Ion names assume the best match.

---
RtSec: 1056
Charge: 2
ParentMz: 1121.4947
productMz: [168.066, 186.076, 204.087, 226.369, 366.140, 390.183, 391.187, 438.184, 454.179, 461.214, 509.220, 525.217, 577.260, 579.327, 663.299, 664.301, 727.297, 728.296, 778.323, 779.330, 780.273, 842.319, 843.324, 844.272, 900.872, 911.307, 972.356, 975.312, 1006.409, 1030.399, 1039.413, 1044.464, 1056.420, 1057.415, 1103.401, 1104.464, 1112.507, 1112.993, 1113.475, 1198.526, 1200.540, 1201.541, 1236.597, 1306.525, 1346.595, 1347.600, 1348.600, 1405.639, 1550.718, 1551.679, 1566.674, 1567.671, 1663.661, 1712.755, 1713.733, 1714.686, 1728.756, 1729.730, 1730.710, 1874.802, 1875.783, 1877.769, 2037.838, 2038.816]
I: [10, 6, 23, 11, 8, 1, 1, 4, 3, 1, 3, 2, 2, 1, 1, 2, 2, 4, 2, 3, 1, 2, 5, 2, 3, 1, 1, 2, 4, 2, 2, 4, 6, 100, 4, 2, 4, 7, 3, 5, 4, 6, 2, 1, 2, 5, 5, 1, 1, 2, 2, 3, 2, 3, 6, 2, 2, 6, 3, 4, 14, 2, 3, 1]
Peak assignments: y3 391.19 | y5 577.26 | y9 1006.41 | y12 1306.53 | y15 1663.66 | y16(2+) 900.87 | b5 579.33 | b11 1236.60 | b14 1550.72 | prec-H2O(2+) 1112.51 | prec-NH3(2+) 1112.99
Proposed peptide: LSLQHTQQNADGQEDGESER [fairly confident]
Theoretical neutral mass: 2240.9894 Da
Mass error: -6.5 ppm
Bond coverage: 7 of 19
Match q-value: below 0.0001
Protein's organism: Homo sapiens
Observed mass: 2240.975 Da

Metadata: Species of origin: Homo sapiens. Sample conditions: strain: MCF7; material: cells; extract: pan-14-3-3 immunoprecipitation. The proteins underwent trypsin digestion. The spectra come from Orbitrap Exploris 480, and fragmentation was by HCD.